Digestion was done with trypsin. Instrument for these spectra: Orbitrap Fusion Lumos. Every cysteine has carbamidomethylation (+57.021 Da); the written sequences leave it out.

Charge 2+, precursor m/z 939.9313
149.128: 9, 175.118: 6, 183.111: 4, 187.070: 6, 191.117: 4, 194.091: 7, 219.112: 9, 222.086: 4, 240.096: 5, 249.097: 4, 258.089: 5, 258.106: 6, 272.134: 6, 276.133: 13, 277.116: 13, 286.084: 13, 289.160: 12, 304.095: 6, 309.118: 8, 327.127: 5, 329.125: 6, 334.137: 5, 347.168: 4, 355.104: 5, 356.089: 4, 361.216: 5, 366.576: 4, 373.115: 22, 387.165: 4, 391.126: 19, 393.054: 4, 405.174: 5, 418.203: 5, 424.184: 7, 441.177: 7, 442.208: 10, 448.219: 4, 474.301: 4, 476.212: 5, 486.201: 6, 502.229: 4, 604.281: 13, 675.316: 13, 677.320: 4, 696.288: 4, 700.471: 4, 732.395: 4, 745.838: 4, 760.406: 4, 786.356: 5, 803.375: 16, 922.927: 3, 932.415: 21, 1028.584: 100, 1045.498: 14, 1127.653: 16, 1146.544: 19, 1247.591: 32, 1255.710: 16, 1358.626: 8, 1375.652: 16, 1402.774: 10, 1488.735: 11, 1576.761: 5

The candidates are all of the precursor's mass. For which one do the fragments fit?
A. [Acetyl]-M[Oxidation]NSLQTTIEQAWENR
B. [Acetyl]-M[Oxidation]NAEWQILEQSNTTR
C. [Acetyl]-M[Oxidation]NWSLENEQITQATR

A - [Acetyl]-M[Oxidation]NSLQTTIEQAWENR. The number of matched b and y ions is 14 for A, 3 for B and 2 for C.

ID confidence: 99%
Peak labels: {"y(1)": 175.118, "b(2)-CH4SO": 240.096, "EQ internal": 258.106, "y(2)-NH3": 272.134, "b(2)-H2O": 286.084, "y(2)": 289.160, "b(2)": 304.095, "b(3)-CH4SO": 327.127, "b(3)-H2O": 373.115, "AWE internal": 387.165, "b(3)": 391.126, "y(3)": 418.203, "b(4)-H2O": 486.201, "y(4)": 604.281, "y(5)": 675.316, "y(6)": 803.375, "y(7)": 932.415, "y(8)": 1045.498, "y(9)": 1146.544, "y(10)": 1247.591, "y(11)-NH3": 1358.626, "y(11)": 1375.652, "y(12)": 1488.735}